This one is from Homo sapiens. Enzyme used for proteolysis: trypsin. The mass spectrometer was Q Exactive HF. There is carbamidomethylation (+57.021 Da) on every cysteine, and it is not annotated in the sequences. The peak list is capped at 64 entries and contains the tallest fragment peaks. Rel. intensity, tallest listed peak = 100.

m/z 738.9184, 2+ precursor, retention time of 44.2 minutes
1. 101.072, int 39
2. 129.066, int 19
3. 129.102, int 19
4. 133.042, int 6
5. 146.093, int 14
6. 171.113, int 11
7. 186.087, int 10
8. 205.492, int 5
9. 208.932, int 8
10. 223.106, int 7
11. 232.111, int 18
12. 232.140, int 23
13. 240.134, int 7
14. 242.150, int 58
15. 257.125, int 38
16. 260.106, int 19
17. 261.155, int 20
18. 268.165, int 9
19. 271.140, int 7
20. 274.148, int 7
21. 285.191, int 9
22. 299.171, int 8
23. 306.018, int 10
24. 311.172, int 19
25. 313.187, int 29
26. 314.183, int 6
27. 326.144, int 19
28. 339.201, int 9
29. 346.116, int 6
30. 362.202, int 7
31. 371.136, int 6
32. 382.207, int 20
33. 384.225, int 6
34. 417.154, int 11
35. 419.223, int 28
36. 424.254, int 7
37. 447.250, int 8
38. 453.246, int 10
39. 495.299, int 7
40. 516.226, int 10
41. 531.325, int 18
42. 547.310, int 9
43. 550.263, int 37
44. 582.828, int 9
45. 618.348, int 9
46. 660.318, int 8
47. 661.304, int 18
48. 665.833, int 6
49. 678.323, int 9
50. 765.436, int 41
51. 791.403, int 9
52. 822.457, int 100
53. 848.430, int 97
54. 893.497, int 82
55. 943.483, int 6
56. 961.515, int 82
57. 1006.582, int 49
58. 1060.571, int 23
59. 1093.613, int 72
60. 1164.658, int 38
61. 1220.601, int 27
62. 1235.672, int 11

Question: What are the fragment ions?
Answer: y2 (232.140) | y5 (531.325) | y7 (765.436) | y8 (822.457) | y9 (893.497) | y9 2+ (447.250) | y10 (1006.582) | y11 (1093.613) | y11 2+ (547.310) | y12 (1164.658) | y12 2+ (582.828) | y13 2+ (618.348) | b2 (129.066) | b3 (242.150) | b4 (313.187) | b5 (384.225) | y3-NH3 (314.183) | b6-H2O (453.246) | a2 (101.072) | a4 (285.191) | int. GL (171.113) | int. LAGP (339.201)

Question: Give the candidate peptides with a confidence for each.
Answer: AGLAASLAGPHSIVGR [firm]

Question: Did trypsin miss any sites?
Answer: Zero missed sites.

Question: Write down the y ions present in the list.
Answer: y2, y5, y7, y8, y9, y10, y11, y12 and y13.

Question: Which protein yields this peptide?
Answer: Extracellular superoxide dismutase [Cu-Zn] (SOD3, P08294), residues 161 to 176.

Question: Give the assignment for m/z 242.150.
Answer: m/z 242.150 corresponds to b3, i.e. the first 3 residues (AGL), charge 1+.